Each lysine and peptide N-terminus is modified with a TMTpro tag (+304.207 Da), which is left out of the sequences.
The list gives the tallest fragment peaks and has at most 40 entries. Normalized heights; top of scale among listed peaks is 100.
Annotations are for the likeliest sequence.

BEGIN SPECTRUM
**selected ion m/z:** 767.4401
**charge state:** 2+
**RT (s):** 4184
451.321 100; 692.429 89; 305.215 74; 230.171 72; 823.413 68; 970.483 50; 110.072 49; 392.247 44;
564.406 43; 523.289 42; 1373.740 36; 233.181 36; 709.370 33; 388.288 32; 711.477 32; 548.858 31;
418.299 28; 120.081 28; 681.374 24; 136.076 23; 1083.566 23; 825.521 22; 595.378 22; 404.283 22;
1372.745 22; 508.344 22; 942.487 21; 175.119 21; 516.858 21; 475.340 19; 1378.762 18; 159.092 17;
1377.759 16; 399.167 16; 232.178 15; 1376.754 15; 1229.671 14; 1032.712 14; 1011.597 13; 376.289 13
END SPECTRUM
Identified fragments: 451.32 (y1), 564.41 (y2), 711.48 (y3), 825.52 (y4), 1011.60 (y5), 392.25 (b1), 523.29 (b2), 709.37 (b3), 823.41 (b4), 970.48 (b5), 1083.57 (b6), 681.37 (a3), 942.49 (a5), 120.08 (immonium F), 159.09 (immonium W), 305.22 (intact tag)
Best match: SMWNFLK (0.90)
Monoisotopic mass: 1532.8671 Da
Matched intensity: 49%
From protein: Peroxisomal biogenesis factor 3 (Pex3, Q9QXY9)
Taxon: Mus musculus
Measured neutral mass: 1532.866 Da
Residues whose order the peaks leave open: none

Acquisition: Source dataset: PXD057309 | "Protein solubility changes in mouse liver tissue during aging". Species sampled: Mus musculus. Recorded for this sample: run type: fraction series; material: liver; fraction: 22. The protein sample was treated with trypsin for digestion. Instrument: Orbitrap Exploris 480; fragmentation: HCD.